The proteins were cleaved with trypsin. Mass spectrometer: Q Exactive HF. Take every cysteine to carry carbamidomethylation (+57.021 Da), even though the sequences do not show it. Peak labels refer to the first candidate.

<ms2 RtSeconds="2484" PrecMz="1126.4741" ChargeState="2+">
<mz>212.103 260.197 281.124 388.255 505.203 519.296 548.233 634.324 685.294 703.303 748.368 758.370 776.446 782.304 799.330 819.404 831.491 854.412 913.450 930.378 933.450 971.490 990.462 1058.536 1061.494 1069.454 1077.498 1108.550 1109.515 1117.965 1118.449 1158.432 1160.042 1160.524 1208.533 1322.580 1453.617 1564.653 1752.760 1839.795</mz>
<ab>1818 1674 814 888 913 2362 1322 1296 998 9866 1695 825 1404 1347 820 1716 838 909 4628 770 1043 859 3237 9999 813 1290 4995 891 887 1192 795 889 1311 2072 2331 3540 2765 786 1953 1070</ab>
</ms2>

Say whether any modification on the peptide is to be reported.
No, there is none to report.

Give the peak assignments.
212.103  b3
260.197  y2
388.255  y3
519.296  y4
634.324  y5
748.368  y6
782.304  b9-NH3
799.330  b9
819.404  y7
930.378  b10
933.450  y8
990.462  y9
1069.454  y20²⁺
1077.498  y10
1117.965  precursor-NH3²⁺
1158.432  b12-NH3
1208.533  y11
1322.580  y12
1453.617  y13
1564.653  y14-NH3
1752.760  y16
1839.795  y17

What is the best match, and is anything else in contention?
* GGPNSSGNQMNMSGNANDMQIK (very high)